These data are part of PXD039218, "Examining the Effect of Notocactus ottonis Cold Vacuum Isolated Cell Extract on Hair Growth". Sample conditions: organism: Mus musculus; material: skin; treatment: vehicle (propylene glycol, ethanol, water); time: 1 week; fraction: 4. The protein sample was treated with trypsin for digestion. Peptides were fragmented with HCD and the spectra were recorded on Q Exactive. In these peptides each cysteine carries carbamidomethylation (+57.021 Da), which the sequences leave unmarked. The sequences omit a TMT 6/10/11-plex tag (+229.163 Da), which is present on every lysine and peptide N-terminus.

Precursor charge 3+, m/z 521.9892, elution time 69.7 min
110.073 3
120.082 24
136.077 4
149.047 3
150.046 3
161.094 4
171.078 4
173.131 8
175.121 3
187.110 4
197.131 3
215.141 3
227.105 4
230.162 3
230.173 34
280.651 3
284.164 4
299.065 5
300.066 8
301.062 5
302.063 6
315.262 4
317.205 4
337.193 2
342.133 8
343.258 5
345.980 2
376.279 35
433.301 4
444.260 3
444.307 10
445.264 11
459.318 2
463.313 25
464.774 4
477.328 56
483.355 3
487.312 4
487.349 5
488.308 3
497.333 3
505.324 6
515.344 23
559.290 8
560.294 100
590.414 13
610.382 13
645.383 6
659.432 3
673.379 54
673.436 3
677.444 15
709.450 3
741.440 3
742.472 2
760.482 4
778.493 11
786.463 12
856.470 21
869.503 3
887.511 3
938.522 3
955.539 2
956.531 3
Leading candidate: SQDLLTSLTK [99%]
Elemental formula: C63[13C]8H124N14[15N]2O22
Calculated mass: 1562.9285 Da
Precursor mass error: +11.0 ppm
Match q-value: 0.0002
Protein match: Cytochrome P450 2F2 (Cyp2f2, P33267)
Peak labels:
| m/z | ion |
|---|---|
| 197.131 | internal LT-18 |
| 215.141 | internal LT |
| 230.162 | y2-18(2+) |
| 230.173 | intact tag |
| 317.205 | b1 |
| 376.279 | y1 |
| 445.264 | b2 |
| 459.318 | y2-18 |
| 477.328 | y2 |
| 560.294 | b3 |
| 590.414 | y3 |
| 645.383 | a4 |
| 659.432 | y4-18 |
| 673.379 | b4 |
| 677.444 | y4 |
| 760.482 | y5-18 |
| 778.493 | y5 |
| 786.463 | b5 |
| 869.503 | b6-18 |
| 887.511 | b6 |
| 956.531 | b7-18 |